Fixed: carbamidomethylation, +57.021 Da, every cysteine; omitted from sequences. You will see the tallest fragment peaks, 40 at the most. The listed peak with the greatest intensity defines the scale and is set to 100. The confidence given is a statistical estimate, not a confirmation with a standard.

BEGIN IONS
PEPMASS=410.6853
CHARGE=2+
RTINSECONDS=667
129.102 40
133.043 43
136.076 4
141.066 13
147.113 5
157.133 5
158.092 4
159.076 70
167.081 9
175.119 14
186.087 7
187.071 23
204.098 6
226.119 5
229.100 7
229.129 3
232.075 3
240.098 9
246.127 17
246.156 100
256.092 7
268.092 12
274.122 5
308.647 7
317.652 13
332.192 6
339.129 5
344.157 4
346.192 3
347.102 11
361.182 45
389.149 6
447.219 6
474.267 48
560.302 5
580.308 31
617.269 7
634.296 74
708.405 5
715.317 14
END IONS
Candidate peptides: {"DACLN(+0.98)AR": "99%"}
Modifications: deamidation on N5
Formula: C31H53N11O13S
Calculated mass: 819.3545 Da
Cleavages seen: 5 of 6
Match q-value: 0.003
Source protein: Sarcoplasmic/endoplasmic reticulum calcium ATPase 2 (ATP2A2, P16615)
Protein's organism: Homo sapiens
Measured neutral mass: 819.356 Da
Order not shown by the fragments: D1-A2
Explained peaks: Imm-C(cam) at 133.043, y1-NH3 at 158.092, a2 at 159.076, y1 at 175.119, b2 at 187.071, y2-NH3 at 229.129, int AC at 232.075, int CL-CO at 246.127, y2 at 246.156, int CL at 274.122, y5²⁺ at 317.652, y3-NH3 at 344.157, b3 at 347.102, y3 at 361.182, int CLN(+0.98) at 389.149, y4 at 474.267, y5-NH3 at 617.269, y5 at 634.296

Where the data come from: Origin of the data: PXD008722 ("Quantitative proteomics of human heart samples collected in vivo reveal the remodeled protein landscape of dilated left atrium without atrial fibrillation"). Sample from Homo sapiens. Tissue homogenized, TCA precipitated, reduced/alkylated, Lys-C/trypsin in-solution digest, C18 SepPak desalting, high-pH reversed-phase prefractionation into 12 fractions; nano-LC C18 1 h gradient, Q Exactive HF, positive ESI, data-dependent Top12 HCD. The sample: material: right atrium biopsy; clinical group: mitral valve regurgitation; fraction: 5. Peptides were produced with trypsin as the protease. MS/MS fragmentation: HCD.